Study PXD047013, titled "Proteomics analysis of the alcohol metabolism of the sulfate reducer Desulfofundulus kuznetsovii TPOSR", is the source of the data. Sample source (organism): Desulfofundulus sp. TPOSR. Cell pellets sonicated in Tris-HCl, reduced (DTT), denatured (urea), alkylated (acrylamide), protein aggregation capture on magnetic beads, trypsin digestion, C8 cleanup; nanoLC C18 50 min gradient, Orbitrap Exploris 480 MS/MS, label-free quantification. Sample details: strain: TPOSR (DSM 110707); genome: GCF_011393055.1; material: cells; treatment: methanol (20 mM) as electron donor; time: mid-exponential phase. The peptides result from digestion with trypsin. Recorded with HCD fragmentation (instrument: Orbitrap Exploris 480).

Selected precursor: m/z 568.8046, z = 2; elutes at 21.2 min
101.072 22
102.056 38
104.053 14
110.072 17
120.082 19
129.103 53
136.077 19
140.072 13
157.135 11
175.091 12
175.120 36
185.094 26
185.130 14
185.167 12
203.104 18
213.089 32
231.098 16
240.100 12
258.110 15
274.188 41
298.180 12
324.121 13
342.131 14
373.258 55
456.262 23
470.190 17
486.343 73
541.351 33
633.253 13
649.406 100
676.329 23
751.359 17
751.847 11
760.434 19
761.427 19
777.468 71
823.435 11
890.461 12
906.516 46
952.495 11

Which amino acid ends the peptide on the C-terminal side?
Arginine, R.

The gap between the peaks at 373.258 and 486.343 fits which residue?
Spacing 113.085 -> leucine or isoleucine (L/I), residue mass 113.084.

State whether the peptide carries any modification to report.
None to report.

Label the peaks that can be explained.
101.072 imm(Q) | 102.056 a(1) | 136.077 imm(Y) | 175.120 y(1) | 203.104 a(2) | 213.089 b(2)-H2O | 231.098 b(2) | 240.100 internal EQ-H2O | 258.110 internal EQ | 274.188 y(2) | 342.131 b(3)-H2O | 373.258 y(3) | 470.190 b(4)-H2O | 486.343 y(4) | 633.253 b(5)-H2O | 649.406 y(5) | 760.434 y(6)-NH3 | 777.468 y(6) | 906.516 y(7)

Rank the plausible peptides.
ETEQYLVVR (99%)